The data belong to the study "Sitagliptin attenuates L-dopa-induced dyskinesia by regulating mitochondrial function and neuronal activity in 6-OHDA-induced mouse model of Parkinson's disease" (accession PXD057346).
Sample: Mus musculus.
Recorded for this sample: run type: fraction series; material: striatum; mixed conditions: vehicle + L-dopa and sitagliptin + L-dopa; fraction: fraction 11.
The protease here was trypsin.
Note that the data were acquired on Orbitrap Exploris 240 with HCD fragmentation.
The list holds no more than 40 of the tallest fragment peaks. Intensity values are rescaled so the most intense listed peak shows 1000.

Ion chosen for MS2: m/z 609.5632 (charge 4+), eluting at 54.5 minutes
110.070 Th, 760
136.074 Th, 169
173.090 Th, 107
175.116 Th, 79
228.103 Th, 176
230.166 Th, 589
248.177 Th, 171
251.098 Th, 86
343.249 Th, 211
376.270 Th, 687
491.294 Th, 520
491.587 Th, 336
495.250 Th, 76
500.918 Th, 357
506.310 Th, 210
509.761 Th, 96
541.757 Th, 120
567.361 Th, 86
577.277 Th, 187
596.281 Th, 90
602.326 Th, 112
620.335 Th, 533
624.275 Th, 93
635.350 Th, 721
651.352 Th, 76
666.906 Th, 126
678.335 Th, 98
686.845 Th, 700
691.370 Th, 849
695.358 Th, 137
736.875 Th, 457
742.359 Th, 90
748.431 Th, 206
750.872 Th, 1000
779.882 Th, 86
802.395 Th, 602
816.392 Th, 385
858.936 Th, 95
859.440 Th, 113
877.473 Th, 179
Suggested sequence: (tmt)-LYELESHRDQMIAEDK(tmt) (confidence 0.99)
Modified residues: a TMT 6/10/11-plex tag on the N-terminus and a TMT 6/10/11-plex tag on K16 | Elemental formula: C100[13C]8H173N25[15N]2O34S | Error: -13.6 ppm | Bonds covered: 12 of 15 | Species: Mus musculus | Observed mass: 2434.224 Da | Order not fixed by the main ion series: S6-D9
Fragment matches: 376.270 = y(1) | 491.294 = y(2) | 620.335 = y(3) | 691.370 = y(4) | 779.882 = y(11)^2 | 343.249 = b(1) | 506.310 = b(2) | 635.350 = b(3) | 748.431 = b(4) | 877.473 = b(5) | 686.845 = b(9)^2 | 750.872 = b(10)^2 | 500.918 = b(10)^3 | 816.392 = b(11)^2 | 602.326 = y(3)-18 | 678.335 = b(9)-17^2 | 742.359 = b(10)-17^2 | 110.070 = immonium H | 136.074 = immonium Y | 230.166 = intact tag